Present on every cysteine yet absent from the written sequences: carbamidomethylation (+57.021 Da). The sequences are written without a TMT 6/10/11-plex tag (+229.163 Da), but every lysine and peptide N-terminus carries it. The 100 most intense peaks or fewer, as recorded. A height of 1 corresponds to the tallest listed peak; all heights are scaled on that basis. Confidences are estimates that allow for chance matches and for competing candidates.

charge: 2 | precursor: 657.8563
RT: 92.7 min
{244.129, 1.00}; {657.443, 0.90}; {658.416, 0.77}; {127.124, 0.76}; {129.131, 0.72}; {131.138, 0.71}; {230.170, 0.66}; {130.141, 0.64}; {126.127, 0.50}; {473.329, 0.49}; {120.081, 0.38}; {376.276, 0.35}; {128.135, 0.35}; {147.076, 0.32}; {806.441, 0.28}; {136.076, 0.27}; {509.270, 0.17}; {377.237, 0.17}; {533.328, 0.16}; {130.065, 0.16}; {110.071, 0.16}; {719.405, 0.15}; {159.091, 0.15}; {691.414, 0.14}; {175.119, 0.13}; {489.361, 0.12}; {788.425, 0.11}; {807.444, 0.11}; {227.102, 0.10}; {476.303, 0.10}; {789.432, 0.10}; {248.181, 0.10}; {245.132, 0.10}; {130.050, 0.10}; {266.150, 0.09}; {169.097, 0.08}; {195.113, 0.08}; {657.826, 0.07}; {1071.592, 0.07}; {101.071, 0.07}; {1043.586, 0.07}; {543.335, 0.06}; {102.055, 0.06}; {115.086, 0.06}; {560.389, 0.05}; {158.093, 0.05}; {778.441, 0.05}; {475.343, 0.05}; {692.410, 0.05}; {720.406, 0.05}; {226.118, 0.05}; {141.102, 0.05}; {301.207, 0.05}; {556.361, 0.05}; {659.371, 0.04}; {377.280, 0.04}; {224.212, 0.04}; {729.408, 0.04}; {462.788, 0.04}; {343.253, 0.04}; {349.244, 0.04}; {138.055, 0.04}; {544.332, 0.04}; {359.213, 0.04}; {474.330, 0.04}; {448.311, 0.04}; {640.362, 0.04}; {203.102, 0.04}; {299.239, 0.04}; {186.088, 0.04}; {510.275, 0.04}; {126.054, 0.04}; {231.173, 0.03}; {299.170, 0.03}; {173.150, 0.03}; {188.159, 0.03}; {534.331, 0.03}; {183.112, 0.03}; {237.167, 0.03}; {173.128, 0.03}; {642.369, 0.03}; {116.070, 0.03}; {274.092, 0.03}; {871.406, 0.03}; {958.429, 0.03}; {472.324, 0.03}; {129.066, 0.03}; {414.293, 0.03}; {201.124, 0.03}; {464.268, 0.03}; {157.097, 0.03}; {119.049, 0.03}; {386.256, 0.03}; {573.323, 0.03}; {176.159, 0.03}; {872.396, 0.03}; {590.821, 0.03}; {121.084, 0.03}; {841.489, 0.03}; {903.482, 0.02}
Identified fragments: 147.076 y1; 244.129 y2; 509.270 y5; 377.237 b1; 476.303 b2; 533.328 b3; 719.405 b4; 806.441 b5; 903.482 b6; 1071.592 b8; 129.066 y1-H2O; 226.118 y2-H2O; 227.102 y2-NH3; 788.425 b5-H2O; 349.244 a1; 448.311 a2; 691.414 a4; 778.441 a5; 1043.586 a8; 266.150 int(PPA); 101.071 immonium Q; 120.081 immonium F; 159.091 immonium W; 230.170 cleaved tag; 126.127 reporter; 127.124 reporter; 128.135 reporter; 129.131 reporter; 130.141 reporter; 131.138 reporter; 121.084 immonium F 13C; 231.173 cleaved tag 13C; 245.132 y2 13C; 510.275 y5 13C; 534.331 b3 13C; 720.406 b4 13C; 789.432 b5-H2O 13C; 807.444 b5 13C
Match: FVGWSPPAPQ (99%)
Mods: only the fixed ones
Molecular formula: C61[13C]4H92N13[15N]O15
Calculated mass: 1313.6971 Da
Explained intensity: 61%
Bond coverage: 8 of 9
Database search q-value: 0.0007
Species: Bos taurus
Neutral mass: 1313.698 Da
Cleavage: one end was not made by the enzyme
Order taken from the database: P7-A8

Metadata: This one is from Bos taurus. Recorded for this sample: material: serum; time: 12-24 h after calving; mixed groups: retained placenta and physiologic puerperium samples plus pooled internal standard. Proteins were digested with trypsin. Data acquired on Q Exactive.